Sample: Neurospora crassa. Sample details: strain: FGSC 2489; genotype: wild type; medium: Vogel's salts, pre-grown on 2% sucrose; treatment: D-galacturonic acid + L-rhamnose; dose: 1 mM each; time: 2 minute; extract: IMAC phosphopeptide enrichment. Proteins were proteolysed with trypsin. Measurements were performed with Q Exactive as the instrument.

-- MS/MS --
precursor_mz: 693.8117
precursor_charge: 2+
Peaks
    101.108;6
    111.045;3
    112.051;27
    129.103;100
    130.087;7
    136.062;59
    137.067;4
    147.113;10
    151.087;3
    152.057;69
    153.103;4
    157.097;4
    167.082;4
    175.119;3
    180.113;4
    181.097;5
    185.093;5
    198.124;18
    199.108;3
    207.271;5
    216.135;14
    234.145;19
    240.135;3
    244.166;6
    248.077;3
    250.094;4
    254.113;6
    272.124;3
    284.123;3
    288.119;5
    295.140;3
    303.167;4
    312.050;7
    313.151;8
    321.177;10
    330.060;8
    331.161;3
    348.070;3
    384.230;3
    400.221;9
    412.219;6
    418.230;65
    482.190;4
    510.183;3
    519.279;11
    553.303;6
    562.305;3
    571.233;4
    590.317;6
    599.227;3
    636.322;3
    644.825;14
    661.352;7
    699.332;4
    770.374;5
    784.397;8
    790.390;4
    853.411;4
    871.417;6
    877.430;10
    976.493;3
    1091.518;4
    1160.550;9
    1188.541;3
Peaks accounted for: a1 at 101.108, y1-H2O at 129.103, y1-NH3 at 130.087, y1 at 147.113, b2-H3PO4 at 198.124, y2-H2O at 216.135, y2 at 234.145, internal EAA-H2O at 254.113, internal EAA at 272.124, internal SEA at 288.119, y3-H2O at 303.167, b3-H3PO4 at 313.151, y3 at 321.177, y4-H2O at 400.221, b4-H3PO4 at 412.219, y4 at 418.230, y5 at 519.279, y6 at 590.317, precursor-H3PO4^2 at 644.825, y7 at 661.352, b7-H3PO4 at 699.332, b8-H3PO4 at 770.374, y8 at 790.390, b9-H3PO4 at 871.417, y9 at 877.430, y10 at 976.493, y11 at 1091.518, y12-H3PO4 at 1160.550
Proposed peptide: KS[Phospho]DVSEAATPSSK, 99%
PTMs: phosphorylation on S2
Protein: Uncharacterized protein (NCU01145, V5IMU8)
Position in protein: 97-109
Precursor neutral mass: 1385.609 Da
Order not fixed by the main ion series: K1-S2